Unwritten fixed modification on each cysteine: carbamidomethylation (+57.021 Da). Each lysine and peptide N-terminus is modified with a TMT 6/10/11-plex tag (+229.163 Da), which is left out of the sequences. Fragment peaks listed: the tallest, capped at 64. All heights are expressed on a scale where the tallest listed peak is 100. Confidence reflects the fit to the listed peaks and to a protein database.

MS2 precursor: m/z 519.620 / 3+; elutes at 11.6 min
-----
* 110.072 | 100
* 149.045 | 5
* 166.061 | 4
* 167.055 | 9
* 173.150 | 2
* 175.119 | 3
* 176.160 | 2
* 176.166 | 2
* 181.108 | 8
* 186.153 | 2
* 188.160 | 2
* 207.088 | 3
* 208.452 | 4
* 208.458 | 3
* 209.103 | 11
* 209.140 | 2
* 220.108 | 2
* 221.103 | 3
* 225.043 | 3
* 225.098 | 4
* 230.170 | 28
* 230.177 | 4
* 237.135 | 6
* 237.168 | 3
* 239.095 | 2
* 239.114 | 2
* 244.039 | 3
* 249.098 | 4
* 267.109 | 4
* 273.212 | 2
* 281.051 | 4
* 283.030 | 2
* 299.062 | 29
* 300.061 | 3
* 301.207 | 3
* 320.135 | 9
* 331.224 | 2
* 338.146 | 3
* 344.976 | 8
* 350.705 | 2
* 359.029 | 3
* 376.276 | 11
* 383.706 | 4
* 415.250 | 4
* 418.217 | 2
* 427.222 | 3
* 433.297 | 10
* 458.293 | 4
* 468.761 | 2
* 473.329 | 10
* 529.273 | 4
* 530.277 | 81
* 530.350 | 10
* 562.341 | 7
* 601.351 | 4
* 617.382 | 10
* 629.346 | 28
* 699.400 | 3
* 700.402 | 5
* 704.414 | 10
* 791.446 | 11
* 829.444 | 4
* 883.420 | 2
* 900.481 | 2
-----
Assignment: ANDVHSSSGPK
P(correct): 0.99
Other candidates: n/a
PTMs: only the fixed ones | Protein's organism: Homo sapiens | Precursor neutral mass: 1555.838 Da
Peaks accounted for: imm(H) 110.072, b3 530.277, intact tag 230.170, b4 629.346, y6 791.446, y1 376.276, y2 473.329, y5 704.414, y3 530.350, y4 617.382, int. VH 237.135, b2 415.250, b5(2+) 383.706, a4 601.351, int. HS 225.098, y2(2+) 237.168, b1 301.207, b6(2+) 427.222, int. HS-H2O 207.088, b6-H2O(2+) 418.217, a1 273.212, int. VH-CO 209.140

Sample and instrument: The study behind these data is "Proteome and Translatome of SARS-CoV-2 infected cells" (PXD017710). Biological source: Homo sapiens. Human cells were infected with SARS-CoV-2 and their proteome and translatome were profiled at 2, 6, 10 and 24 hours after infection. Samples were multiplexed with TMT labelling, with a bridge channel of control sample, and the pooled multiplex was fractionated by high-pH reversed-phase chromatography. The sample: run type: fraction series; material: cells; fraction: 7. Digestion: trypsin. The instrument in this experiment was Q Exactive HF; ions were fragmented by HCD.